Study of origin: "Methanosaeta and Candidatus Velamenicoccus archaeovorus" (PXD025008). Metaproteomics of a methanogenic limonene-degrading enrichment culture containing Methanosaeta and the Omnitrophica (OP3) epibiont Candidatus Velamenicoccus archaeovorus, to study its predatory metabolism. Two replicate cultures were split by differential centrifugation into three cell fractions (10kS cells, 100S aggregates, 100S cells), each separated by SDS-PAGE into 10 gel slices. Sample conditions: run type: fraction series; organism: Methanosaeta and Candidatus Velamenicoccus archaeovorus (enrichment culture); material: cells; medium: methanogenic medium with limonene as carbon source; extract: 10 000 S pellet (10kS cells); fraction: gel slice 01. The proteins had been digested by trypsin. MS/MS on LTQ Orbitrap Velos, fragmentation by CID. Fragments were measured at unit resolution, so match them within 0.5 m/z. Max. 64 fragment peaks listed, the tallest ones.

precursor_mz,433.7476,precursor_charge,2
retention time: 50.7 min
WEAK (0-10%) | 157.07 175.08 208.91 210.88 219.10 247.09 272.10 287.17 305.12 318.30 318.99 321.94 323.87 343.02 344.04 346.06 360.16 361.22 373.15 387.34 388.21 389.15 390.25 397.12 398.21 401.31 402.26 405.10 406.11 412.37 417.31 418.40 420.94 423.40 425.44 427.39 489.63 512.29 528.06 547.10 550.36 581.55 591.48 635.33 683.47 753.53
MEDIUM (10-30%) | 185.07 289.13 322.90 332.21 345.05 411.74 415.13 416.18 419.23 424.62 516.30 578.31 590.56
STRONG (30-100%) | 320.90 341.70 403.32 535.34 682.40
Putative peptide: LAFVFGGR
Reliability: 99%
Molecular formula: C42H63N11O9 | Theoretical neutral mass: 865.4810 Da | Mass error: -0.4 ppm | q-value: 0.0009 | Observed mass: 865.481 Da | Stretches of unproven order: L1-A2, V4-F5
Fragment matches:
157.07  a2 or y1-H2O
175.08  y1
185.07  b2
272.10  y3-NH3
289.13  y3
332.21  b3
341.70  y6 2+
403.32  a4
419.23  y4-NH3
424.62  precursor-H2O 2+
535.34  y5
550.36  a5
578.31  b5
635.33  b6
682.40  y6
683.47  y6 isotope